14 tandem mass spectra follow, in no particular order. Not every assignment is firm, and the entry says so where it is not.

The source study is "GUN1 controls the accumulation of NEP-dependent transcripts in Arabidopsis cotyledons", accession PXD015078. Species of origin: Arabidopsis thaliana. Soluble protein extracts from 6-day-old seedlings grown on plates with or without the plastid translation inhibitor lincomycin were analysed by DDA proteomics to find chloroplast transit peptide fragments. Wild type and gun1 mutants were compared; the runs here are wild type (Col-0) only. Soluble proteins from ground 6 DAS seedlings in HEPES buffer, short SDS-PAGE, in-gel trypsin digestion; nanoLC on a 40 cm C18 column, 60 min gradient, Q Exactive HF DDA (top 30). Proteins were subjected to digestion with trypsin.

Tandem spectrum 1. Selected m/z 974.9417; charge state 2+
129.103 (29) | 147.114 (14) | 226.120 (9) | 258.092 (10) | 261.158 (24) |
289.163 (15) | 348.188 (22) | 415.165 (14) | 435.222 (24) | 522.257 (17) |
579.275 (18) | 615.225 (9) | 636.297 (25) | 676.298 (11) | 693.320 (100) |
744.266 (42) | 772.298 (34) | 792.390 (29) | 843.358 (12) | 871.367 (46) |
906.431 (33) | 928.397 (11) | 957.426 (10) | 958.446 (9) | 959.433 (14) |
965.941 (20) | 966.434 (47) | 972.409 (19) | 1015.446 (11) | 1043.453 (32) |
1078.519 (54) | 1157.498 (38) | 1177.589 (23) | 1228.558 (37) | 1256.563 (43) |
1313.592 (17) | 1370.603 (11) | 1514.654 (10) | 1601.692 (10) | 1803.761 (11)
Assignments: -
Proposed peptides: no peptide assigned

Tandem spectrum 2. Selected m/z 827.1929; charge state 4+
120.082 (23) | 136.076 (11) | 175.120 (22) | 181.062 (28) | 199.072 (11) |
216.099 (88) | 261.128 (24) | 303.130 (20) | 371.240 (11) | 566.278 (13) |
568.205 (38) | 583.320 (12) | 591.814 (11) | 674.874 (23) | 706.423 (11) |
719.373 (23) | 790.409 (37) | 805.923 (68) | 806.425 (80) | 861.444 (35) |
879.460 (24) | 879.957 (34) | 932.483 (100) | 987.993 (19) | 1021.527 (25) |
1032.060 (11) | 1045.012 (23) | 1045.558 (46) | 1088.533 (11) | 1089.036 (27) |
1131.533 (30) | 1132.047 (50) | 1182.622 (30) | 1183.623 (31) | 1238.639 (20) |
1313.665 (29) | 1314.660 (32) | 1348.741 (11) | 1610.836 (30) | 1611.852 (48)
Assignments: -
Proposed peptides: unidentified

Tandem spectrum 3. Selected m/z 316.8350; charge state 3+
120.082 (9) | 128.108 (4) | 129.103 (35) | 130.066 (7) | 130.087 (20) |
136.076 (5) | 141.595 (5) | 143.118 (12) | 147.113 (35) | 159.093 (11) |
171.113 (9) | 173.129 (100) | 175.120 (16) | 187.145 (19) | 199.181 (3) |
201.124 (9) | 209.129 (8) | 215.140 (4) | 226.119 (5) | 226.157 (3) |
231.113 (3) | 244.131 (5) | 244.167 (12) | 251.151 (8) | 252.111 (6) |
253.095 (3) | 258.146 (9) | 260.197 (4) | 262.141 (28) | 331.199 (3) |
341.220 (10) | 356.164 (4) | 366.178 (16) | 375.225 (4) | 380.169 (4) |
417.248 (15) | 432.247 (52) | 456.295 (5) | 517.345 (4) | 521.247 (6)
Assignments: -
Proposed peptides: unknown

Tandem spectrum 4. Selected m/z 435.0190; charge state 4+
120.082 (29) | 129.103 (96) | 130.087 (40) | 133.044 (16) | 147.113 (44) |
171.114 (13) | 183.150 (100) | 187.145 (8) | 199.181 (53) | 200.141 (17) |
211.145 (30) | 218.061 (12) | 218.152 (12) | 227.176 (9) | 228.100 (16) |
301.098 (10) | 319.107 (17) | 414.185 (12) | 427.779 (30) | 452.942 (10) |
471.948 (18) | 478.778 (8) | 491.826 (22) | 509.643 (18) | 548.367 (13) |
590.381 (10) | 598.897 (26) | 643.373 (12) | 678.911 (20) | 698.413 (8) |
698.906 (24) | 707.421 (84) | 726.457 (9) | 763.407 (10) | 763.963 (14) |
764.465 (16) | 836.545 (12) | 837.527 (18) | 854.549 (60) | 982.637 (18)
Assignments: -
Proposed peptides: not identified

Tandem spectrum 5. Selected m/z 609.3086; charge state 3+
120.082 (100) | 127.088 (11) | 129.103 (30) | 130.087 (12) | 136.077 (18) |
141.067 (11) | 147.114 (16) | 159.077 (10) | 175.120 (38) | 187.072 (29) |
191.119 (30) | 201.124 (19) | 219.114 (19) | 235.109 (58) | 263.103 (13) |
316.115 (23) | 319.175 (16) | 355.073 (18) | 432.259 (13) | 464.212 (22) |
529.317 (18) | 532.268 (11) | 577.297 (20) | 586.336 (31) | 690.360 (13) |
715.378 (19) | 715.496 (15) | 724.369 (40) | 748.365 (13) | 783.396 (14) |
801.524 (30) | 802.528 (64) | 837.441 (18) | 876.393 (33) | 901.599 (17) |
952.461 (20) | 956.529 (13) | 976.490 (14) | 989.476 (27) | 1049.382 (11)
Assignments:
| m/z | ion |
|---|---|
| 175.120 | y1 |
| 464.212 | y4 |
| 577.297 | y5 |
| 724.369 | y6 |
| 876.393 | b7 |
| 989.476 | b8 |
| 120.082 | F immonium |
Proposed peptides: {"ERNEAFELIFISSDR": "highly likely"}

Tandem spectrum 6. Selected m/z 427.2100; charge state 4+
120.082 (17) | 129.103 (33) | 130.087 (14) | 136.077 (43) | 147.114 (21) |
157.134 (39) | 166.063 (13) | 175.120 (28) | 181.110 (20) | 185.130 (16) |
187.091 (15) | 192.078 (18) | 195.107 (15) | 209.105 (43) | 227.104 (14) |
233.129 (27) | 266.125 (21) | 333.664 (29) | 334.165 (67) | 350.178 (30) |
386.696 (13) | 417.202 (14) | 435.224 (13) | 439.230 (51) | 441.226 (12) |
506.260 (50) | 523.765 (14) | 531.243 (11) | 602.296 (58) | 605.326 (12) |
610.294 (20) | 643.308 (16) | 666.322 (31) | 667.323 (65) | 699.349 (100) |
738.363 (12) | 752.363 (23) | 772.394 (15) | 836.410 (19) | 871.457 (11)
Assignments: -
Proposed peptides: none found

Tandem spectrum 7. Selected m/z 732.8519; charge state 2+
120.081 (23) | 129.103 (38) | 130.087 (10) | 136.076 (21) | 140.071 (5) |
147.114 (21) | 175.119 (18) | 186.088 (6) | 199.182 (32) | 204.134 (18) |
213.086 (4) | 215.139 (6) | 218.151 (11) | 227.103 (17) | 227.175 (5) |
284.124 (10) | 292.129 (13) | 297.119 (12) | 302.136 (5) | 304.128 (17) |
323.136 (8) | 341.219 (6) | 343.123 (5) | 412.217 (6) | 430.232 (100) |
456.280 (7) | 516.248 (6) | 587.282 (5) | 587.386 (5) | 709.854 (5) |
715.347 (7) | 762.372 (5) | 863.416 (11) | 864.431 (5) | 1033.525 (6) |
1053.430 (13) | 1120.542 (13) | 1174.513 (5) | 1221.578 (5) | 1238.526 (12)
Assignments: -
Proposed peptides: unknown

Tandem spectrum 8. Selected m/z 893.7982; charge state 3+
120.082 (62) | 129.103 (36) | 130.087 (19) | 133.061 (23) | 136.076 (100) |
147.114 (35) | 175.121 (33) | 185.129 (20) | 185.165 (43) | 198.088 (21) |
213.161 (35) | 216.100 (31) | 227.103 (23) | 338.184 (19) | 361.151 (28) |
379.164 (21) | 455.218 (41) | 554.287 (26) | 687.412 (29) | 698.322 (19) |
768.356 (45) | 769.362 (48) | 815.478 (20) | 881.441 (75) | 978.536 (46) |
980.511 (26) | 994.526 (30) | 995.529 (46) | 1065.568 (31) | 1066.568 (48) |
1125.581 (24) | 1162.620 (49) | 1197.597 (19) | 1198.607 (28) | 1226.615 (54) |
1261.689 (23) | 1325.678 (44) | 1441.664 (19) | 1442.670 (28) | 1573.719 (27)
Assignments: -
Proposed peptides: unassigned

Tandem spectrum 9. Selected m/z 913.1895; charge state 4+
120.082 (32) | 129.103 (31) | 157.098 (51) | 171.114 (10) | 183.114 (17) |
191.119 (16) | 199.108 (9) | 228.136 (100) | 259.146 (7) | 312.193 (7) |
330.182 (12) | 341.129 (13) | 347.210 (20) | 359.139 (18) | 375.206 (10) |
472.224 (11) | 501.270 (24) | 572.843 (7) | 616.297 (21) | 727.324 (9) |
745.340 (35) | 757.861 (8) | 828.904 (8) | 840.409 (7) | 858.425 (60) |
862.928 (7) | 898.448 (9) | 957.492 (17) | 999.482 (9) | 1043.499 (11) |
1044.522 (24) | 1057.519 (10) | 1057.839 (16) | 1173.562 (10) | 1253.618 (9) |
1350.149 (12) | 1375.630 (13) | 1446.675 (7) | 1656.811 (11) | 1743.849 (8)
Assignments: -
Proposed peptides: no confident match

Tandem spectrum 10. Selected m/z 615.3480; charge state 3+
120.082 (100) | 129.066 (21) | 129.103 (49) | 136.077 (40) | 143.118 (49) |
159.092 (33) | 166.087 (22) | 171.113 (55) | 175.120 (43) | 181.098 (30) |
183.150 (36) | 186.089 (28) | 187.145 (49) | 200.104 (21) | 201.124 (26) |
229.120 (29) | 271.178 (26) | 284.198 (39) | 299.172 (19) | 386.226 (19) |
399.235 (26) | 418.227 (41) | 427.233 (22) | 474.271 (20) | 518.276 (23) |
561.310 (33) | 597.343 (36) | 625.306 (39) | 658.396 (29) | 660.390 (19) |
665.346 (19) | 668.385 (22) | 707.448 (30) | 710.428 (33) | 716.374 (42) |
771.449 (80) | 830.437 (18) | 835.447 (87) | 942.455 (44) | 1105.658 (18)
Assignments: -
Proposed peptides: no peptide assigned

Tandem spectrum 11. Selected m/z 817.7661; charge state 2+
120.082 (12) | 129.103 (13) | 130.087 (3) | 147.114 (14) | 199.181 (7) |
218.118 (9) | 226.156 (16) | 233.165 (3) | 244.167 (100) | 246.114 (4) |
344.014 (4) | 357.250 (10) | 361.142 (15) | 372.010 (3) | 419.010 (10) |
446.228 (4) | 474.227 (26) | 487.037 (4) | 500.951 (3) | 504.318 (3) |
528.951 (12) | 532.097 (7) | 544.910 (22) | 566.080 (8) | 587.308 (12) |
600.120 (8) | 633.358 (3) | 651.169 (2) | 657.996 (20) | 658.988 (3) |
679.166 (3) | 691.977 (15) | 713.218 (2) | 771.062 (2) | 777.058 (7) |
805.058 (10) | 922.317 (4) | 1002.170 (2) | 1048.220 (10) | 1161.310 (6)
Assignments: -
Proposed peptides: unassigned

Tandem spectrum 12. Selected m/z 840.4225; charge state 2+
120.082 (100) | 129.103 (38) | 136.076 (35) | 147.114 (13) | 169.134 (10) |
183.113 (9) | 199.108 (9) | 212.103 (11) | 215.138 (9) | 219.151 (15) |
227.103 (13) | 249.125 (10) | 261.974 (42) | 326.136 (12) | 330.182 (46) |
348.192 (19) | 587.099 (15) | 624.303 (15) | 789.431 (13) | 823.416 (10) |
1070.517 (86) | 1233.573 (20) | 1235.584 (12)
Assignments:
| m/z | ion |
|---|---|
| 147.114 | y1 |
| 624.303 | y6 |
| 1070.517 | y10 |
| 1233.573 | y11 |
| 348.192 | b3 |
| 129.103 | y1-H2O |
| 183.113 | b2-H2O |
| 330.182 | b3-H2O |
| 249.125 | internal TF |
| 120.082 | F immonium |
| 136.076 | Y immonium |
Proposed peptides: {"VTFVYPFTTAFGDSK": "highly likely"}

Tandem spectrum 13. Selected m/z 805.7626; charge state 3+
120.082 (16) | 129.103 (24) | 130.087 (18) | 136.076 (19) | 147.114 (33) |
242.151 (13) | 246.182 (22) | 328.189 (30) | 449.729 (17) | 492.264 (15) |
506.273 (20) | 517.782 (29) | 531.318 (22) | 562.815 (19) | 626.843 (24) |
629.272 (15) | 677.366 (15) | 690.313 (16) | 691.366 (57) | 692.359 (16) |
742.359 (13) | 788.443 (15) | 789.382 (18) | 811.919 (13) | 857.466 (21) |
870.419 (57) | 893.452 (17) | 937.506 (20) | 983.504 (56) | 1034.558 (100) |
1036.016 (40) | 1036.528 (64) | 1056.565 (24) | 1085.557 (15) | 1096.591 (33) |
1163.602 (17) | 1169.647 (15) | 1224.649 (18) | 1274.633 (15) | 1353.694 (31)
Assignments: -
Proposed peptides: none found

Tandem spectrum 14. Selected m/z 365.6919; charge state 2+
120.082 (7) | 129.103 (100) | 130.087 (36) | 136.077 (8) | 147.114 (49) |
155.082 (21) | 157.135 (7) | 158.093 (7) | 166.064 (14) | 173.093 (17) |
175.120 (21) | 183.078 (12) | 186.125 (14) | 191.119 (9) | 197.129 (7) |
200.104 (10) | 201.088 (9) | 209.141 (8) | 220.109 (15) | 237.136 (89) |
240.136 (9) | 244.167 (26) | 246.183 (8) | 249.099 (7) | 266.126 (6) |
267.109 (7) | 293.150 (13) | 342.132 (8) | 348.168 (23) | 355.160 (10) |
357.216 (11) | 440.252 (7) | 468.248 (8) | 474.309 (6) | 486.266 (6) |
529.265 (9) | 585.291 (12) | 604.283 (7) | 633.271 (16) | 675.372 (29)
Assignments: -
Proposed peptides: unassigned